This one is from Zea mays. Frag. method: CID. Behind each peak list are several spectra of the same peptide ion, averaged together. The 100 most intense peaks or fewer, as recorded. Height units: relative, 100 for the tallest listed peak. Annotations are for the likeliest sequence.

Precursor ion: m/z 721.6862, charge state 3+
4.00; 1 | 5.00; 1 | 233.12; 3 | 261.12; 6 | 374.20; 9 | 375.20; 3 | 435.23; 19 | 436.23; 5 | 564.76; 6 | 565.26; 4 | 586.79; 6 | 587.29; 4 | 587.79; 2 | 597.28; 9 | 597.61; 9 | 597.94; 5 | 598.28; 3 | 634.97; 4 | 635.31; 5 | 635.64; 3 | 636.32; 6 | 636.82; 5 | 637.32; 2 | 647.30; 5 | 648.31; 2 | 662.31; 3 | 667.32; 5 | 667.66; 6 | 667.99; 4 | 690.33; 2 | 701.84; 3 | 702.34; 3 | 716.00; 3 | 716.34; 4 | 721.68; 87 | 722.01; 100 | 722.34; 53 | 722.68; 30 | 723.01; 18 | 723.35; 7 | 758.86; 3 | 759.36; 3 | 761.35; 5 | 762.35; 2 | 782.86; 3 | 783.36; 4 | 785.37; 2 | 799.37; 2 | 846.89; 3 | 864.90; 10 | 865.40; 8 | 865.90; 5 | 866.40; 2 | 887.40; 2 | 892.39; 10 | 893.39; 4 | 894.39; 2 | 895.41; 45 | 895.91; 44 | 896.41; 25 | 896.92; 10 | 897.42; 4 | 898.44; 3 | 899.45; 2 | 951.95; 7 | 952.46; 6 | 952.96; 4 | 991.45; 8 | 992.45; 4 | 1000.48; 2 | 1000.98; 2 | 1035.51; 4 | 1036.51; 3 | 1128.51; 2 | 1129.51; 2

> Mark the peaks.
{"435.23": "y(3)", "647.30": "y(5)", "761.35": "y(6)", "892.39": "y(7)", "991.45": "y(8)", "1128.51": "y(9)", "564.76": "y(9)++", "782.86": "y(13)++", "846.89": "y(14)++", "895.41": "y(15)++", "597.28": "y(15)+++", "951.95": "y(16)++", "634.97": "y(16)+++", "1000.48": "y(17)++", "667.32": "y(17)+++", "261.12": "b(2)", "374.20": "b(3)", "785.37": "b(7)", "1035.51": "b(9)", "586.79": "b(10)++", "636.32": "b(11)++", "701.84": "b(12)++", "758.86": "b(13)++", "864.90": "b(15)++", "233.12": "a(2)", "716.00": "p-NH3+++", "721.68": "p+++", "662.31": "int. PQGEIH", "375.20": "b(3) M+1", "436.23": "y(3) M+1", "565.26": "y(9)++ M+1", "587.29": "b(10)++ M+1", "587.79": "b(10)++ M+2", "597.61": "y(15)+++ M+1", "597.94": "y(15)+++ M+2", "598.28": "y(15)+++ M+3", "635.31": "y(16)+++ M+1", "635.64": "y(16)+++ M+2", "636.82": "b(11)++ M+1", "637.32": "b(11)++ M+2", "648.31": "y(5) M+1", "667.66": "y(17)+++ M+1", "667.99": "y(17)+++ M+2", "702.34": "b(12)++ M+1", "716.34": "p-NH3+++ M+1", "722.01": "p+++ M+1", "722.34": "p+++ M+2", "722.68": "p+++ M+3", "759.36": "b(13)++ M+1", "762.35": "y(6) M+1", "783.36": "y(13)++ M+1", "865.40": "b(15)++ M+1", "865.90": "b(15)++ M+2", "866.40": "b(15)++ M+3", "893.39": "y(7) M+1", "894.39": "y(7) M+2", "895.91": "y(15)++ M+1", "896.41": "y(15)++ M+2", "896.92": "y(15)++ M+3", "952.46": "y(16)++ M+1", "952.96": "y(16)++ M+2", "992.45": "y(8) M+1", "1000.98": "y(17)++ M+1", "1036.51": "b(9) M+1", "1129.51": "y(9) M+1"}

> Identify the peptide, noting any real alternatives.
YPIPQGEIHHVMNPDPYR (0.99)